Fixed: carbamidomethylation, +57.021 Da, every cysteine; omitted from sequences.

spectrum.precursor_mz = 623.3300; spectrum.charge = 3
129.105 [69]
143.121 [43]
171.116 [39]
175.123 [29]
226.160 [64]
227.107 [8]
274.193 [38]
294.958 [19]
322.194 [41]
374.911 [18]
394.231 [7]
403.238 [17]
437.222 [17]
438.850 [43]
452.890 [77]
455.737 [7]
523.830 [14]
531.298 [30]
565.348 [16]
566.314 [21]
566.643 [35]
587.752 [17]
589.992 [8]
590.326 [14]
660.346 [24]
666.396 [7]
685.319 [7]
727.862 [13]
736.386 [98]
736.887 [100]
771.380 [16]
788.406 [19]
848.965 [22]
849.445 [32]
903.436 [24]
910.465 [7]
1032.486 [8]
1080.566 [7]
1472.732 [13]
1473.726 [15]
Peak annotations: 175.123 -> y1, 274.193 -> y2, 403.238 -> y3, 531.298 -> y4, 903.436 -> y7, 1032.486 -> y8, 1472.732 -> y12, 849.445 -> y14(2+), 171.116 -> b2, 1080.566 -> b10, 727.862 -> y12-H2O(2+), 660.346 -> b12-H2O(2+), 143.121 -> a2, 1473.726 -> y12 isotope
Candidate: VAPKPELTEDQ(deam)KQEVR
Estimated confidence: 65%
Not ruled out: VAPKPELTEDQKQEVR with an M+1 precursor (prob. 15%); VAPKPELTEDQKQ(deam)EVR (prob. 10%)

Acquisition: Origin (species): Homo sapiens. Cleavage enzyme: trypsin. The data were collected using HCD fragmentation.